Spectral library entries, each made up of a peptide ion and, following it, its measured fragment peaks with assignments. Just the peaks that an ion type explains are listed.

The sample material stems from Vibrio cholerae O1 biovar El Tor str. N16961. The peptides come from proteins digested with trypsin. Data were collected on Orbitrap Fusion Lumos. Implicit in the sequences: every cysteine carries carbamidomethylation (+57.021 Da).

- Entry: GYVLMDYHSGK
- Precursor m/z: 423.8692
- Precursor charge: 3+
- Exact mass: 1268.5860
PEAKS
110.072, 4 "H immonium"
136.076, 100 "Y immonium"
193.097, 33 "a2"
221.093, 9 "b2"
291.167, 4 "y3"
428.227, 4 "y4"
591.290, 5 "y5"
706.316, 11 "y6"
837.357, 13 "y7"
Estimated confidence: confident, 98%